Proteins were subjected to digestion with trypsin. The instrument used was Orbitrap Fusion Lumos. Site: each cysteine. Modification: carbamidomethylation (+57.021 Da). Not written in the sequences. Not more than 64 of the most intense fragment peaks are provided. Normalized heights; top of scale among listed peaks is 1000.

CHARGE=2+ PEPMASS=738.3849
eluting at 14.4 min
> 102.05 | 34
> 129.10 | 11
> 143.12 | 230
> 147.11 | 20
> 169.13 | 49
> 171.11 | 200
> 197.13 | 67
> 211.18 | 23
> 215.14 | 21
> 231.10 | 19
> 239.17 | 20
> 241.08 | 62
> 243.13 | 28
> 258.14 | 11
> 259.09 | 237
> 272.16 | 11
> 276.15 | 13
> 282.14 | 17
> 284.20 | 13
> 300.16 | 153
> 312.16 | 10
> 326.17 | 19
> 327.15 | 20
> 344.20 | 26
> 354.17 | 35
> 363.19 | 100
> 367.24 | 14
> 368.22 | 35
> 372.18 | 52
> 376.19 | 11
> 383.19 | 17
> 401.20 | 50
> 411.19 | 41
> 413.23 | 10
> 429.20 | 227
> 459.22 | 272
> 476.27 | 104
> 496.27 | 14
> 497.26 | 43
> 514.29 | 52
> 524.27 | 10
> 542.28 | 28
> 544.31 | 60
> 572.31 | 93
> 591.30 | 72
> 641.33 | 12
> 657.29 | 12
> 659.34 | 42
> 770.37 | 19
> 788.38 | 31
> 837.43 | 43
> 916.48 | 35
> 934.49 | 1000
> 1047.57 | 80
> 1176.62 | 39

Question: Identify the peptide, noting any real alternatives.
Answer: GLEEIPVFDISEK
Est. probability: 0.99
Alternatives: nothing close

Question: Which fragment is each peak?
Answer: 934.49 y8; 459.22 internal PVFD; 259.09 internal EE; 143.12 a2; 429.20 b4; 171.11 b2; 300.16 b3; 476.27 y4; 363.19 y3; 572.31 internal PVFDI; 1047.57 y9; 591.30 y5; 197.13 internal PV; 241.08 internal EE-H2O; 372.18 internal LEE; 514.29 a5; 401.20 a4; 169.13 internal PV-CO; 837.43 y7; 659.34 internal PVFDIS; 411.19 b4-H2O; 1176.62 y10; 354.17 internal LEE-H2O; 916.48 y8-H2O; 102.05 immonium E; 243.13 internal LE; 542.28 b5; 344.20 internal PVF; 215.14 internal LE-CO; 147.11 y1; 231.10 internal EE-CO; 282.14 b3-H2O; 276.15 y2; 129.10 y1-H2O; 376.19 internal FDI; 258.14 y2-H2O; 272.16 a3; 524.27 b5-H2O